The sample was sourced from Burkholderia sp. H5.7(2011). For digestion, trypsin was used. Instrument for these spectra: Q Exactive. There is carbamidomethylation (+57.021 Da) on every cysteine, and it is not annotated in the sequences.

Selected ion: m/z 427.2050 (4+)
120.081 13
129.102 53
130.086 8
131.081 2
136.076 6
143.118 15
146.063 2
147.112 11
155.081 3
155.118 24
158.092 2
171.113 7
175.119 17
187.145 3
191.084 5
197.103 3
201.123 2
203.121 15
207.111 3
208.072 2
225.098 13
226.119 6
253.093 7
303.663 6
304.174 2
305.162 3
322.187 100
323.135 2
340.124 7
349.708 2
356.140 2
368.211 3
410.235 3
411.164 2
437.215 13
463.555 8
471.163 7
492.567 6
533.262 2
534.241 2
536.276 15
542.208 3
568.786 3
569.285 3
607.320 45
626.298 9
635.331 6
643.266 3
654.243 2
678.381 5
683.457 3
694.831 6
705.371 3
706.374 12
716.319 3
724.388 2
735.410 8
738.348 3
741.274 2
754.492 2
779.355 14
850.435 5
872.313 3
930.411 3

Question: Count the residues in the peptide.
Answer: The peptide is 15 residues long.

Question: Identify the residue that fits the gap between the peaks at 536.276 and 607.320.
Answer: For a gap of 71.044, the match is alanine (A), with residue mass 71.037.

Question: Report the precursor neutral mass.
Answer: Subtract 1.00728 from the m/z and multiply the result by 4: 1704.791 Da.

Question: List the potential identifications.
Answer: VMSHDATNDKAVDFR
Assignment confidence: 0.99
Lower-ranked matches: none close

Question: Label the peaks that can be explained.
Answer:
175.119: y1+
322.187: y2+
437.215: y3+
536.276: y4+
607.320: y5+
735.410: y6+
368.211: y6++
850.435: y7+
533.262: y9++
568.786: y10++
626.298: y11++
694.831: y12++
463.555: y12+++
738.348: y13++
492.567: y13+++
158.092: y1-NH3+
304.174: y2-H2O+
305.162: y2-NH3+
203.121: a2+
143.118: internal-AV-CO
171.113: internal-AV
197.103: internal-SH-CO
225.098: internal-SH
253.093: internal-HD
340.124: internal-SHD
356.140: internal-MSH
411.164: internal-SHDA
471.163: internal-MSHD
120.081: imm. F
569.285: y10++ 13C

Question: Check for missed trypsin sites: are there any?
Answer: Number missed: 1, directly after K10.

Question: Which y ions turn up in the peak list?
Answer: y1, y2, y3, y4, y5, y6, y7, y9, y10, y11, y12 and y13.

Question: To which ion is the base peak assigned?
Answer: The peak at m/z 322.187 comes from y2+, that is, the last 2 residues (FR), charge 1+.